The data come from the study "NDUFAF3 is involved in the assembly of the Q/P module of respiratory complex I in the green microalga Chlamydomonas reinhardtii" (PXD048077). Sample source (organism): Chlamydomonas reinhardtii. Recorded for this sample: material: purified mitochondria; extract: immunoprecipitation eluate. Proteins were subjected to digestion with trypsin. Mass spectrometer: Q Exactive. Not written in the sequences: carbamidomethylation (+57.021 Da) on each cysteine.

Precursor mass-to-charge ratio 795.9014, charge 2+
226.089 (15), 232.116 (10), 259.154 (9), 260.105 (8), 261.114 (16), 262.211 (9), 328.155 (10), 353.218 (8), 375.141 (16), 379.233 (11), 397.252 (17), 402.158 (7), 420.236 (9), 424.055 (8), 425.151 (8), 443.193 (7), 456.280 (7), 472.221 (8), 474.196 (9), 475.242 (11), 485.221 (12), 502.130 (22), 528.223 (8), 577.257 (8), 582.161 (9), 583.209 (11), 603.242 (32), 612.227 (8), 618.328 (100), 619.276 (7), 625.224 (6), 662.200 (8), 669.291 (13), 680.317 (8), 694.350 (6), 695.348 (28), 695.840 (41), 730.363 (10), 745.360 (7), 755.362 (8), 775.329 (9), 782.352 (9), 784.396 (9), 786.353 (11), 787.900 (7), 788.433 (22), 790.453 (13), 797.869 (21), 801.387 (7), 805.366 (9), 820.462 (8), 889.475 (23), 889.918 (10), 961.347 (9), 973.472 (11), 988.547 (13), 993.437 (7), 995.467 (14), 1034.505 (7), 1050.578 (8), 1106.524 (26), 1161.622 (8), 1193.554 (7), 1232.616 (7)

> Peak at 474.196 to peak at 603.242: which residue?
For a gap of 129.046, the match is glutamate (E), with residue mass 129.043.

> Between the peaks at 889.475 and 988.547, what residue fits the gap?
A residue mass of 99.068, that of valine (V), matches the observed gap of 99.072.

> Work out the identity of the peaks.
- y5, 618.328
- y7 +AV, 788.433
- y8 +T, 889.475
- y9 +V, 988.547
- y11 +DE, 1232.616
- b2 +VC, 260.105
- b4 +VD, 474.196
- b5 +E, 603.242
- b9, 973.472
- internal PTLC, 472.221

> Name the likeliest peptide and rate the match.
VCVDEVTAVPTLCK
Reliability: confident
Runners-up: none

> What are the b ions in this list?
b2, b4, b5 and b9.

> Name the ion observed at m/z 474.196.
That peak, m/z 474.196, is b4: the first 4 residues (VCVD), charge 1+.

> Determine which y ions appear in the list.
y5, y7, y8, y9 and y11.